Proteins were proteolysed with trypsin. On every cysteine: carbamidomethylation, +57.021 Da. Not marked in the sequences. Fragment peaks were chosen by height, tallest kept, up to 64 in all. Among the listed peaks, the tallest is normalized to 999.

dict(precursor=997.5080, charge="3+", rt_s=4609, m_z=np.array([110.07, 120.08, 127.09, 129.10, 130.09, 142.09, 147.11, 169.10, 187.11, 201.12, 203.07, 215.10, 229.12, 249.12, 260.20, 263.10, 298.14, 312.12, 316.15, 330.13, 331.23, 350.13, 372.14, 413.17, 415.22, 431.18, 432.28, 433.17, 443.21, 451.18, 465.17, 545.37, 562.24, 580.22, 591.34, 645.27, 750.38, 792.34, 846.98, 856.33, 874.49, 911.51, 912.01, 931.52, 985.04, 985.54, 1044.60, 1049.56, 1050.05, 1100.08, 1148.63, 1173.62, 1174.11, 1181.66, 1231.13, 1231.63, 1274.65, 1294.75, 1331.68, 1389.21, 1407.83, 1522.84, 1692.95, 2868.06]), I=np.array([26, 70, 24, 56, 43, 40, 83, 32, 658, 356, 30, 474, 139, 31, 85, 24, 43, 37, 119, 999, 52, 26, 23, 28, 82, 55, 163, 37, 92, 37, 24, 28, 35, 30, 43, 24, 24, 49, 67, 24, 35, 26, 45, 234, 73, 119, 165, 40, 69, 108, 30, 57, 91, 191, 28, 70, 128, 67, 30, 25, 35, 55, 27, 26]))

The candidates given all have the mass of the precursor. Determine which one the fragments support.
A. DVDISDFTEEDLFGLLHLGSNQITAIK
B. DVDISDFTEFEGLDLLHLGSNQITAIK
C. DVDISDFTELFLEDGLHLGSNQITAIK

DVDISDFTEFEGLDLLHLGSNQITAIK, candidate B. Totals of matched b and y ions: 23 for A, 27 for B and 22 for C.

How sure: confident, 99%
Identified fragments:
imm. H	110.07
imm. F	120.08
y1-H2O	129.10
y1-NH3	130.09
y1	147.11
a2	187.11
internal IS	201.12
internal SD	203.07
b2	215.10
internal DI	229.12
internal FT	249.12
y2	260.20
internal DF	263.10
internal DIS-H2O	298.14
b3-H2O	312.12
internal DIS	316.15
b3	330.13
y3	331.23
internal SDF	350.13
a4	415.22
internal DISD	431.18
y4	432.28
b4	443.21
internal SDFT	451.18
y5	545.37
y11++	591.34
b6	645.27
b7	792.34
y16++	846.98
y8	874.49
y17++	911.51
y17++ 13C	912.01
y9	931.52
y18++	985.04
y18++ 13C	985.54
y10	1044.60
y19++	1049.56
y19++ 13C	1050.05
y20++	1100.08
y21++	1173.62
y21++ 13C	1174.11
y11	1181.66
y22++	1231.13
y22++ 13C	1231.63
y23++	1274.65
y12	1294.75
y13	1407.83
y14	1522.84
y16	1692.95